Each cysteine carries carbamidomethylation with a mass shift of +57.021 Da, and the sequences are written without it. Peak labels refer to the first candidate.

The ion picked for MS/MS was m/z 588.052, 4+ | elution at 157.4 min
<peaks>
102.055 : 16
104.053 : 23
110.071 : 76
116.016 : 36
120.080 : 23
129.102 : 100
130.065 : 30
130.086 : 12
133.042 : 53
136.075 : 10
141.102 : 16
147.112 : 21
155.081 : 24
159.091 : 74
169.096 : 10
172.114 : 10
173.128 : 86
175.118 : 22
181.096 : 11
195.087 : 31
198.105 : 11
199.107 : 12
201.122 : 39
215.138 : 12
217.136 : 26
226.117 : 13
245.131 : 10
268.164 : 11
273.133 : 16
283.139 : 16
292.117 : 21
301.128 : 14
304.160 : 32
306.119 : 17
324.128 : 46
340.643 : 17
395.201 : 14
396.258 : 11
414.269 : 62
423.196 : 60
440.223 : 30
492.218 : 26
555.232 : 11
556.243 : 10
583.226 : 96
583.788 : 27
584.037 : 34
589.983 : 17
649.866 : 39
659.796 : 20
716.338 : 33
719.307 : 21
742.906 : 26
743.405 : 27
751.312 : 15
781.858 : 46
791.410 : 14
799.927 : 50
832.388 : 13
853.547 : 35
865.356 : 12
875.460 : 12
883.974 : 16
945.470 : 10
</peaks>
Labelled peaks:
147.11 → y1
414.27 → y4
853.55 → y8
649.87 → y12 2+
742.91 → y13 2+
799.93 → y14 2+
883.97 → y16 2+
195.09 → b2
324.13 → b3
423.20 → b4
583.23 → b5
292.12 → b5 2+
340.64 → b6 2+
751.31 → b7
865.36 → b8
129.10 → y1-H2O
130.09 → y1-NH3
396.26 → y4-H2O
791.41 → y14-NH3 2+
875.46 → y16-NH3 2+
306.12 → b3-H2O
395.20 → a4
555.23 → a5
583.79 → p-NH3 4+
141.10 → internal-PA-CO
155.08 → internal-PG
169.10 → internal-PA
181.10 → internal-PT-H2O
199.11 → internal-PT
215.14 → internal-TI
268.16 → internal-PGI
273.13 → internal-NW-CO
283.14 → internal-PAN
301.13 → internal-NW
102.06 → E immonium
110.07 → H immonium
133.04 → C(cam) immonium
159.09 → W immonium
584.04 → p-NH3 4+ isotope
743.41 → y13 2+ isotope
Candidate sequences:
1. HGEVCPANWSDDKPTIKPGIK (prob. 90%)
Calculated mass: 2348.1583 Da
Explained intensity: 67%
Backbone bonds with an ion: 11 of 20
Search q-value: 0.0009
Precursor neutral mass: 2348.179 Da
Residues the ladder does not order: H1-G2, S10-K13, P14-K17, P18-I20

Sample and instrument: The material is from Brugia malayi. Recorded for this sample: material: whole worms; time: adult male; treatment: PNGase F deglycosylation in 18O water; extract: total tryptic peptides (no enrichment). Enzymatic digestion was performed using trypsin. Spectra from Q Exactive.